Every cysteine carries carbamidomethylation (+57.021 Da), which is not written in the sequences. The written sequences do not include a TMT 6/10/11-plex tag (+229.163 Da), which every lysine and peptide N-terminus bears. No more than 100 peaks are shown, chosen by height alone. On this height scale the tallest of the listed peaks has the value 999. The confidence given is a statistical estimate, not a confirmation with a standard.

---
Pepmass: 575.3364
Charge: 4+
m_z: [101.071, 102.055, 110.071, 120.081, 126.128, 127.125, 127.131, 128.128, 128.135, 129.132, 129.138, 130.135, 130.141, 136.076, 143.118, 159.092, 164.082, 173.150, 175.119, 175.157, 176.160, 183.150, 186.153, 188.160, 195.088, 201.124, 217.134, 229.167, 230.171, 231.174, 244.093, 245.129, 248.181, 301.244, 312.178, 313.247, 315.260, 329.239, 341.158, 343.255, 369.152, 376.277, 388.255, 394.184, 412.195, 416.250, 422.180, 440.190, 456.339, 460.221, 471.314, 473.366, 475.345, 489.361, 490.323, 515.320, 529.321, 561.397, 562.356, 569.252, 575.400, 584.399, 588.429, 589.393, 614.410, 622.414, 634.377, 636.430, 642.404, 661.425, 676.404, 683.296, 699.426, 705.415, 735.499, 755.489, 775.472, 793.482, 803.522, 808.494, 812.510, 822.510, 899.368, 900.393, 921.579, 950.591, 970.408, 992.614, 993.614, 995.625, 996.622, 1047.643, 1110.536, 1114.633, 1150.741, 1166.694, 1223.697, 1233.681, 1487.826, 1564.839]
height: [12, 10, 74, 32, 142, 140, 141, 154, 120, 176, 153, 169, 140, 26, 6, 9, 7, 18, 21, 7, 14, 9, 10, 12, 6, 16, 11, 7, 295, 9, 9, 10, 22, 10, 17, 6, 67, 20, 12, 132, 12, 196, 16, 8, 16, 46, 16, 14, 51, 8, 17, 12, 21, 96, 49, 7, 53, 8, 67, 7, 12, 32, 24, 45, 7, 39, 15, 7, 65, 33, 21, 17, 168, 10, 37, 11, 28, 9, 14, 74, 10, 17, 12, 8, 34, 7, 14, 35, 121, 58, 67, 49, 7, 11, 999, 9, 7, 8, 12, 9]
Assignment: ILQDIASGSHPFSQVLK
Posterior probability: 99%
Runners-up: none found
Modifications: only the fixed ones
Chemical formula: C99[13C]8H174N24[15N]2O29
Theoretical neutral mass: 2297.3149 Da
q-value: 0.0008
Protein's organism: Homo sapiens
Measured neutral mass: 2297.316 Da
Residues the ladder does not order: A6-S9, S13-Q14
Marked peaks: immonium Q at 101.071, immonium H at 110.071, immonium F at 120.081, reporter at 126.128, reporter at 127.125, reporter at 127.131, reporter at 128.128, reporter at 128.135, reporter at 129.132, reporter at 129.138, reporter at 130.135, reporter at 130.141, cleaved tag at 230.171, cleaved tag isotope at 231.174, a1 at 315.260, b1 at 343.255, internal SGSH at 369.152, y1 at 376.277, b2 at 456.339, internal PFSQ at 460.221, y2 at 489.361, y7-H2O^2+ at 515.320, b3 at 584.399, y3 at 588.429, b4 at 699.426, y5 at 803.522, b5 at 812.510, y6 at 950.591, y7 at 1047.643, b9 at 1114.633, y8-H2O at 1166.694, b10-H2O at 1233.681, b13-H2O at 1564.839

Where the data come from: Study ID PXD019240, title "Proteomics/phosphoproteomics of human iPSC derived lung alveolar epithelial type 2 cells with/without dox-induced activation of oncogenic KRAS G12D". The sample originates from Homo sapiens. Conditions of this sample: strain: iPSC line with NKX2-1 GFP and SFTPC tdTomato reporters; material: iPSC-derived alveolar epithelial type 2 cells; genotype: doxycycline-inducible KRAS G12D in AAVS1; extract: whole proteome; tmt mix: doxycycline vs vehicle. The protease used was trypsin. Data acquired on Q Exactive HF-X. Processing: isotope clusters collapsed and converted to charge 1; other peaks left as measured.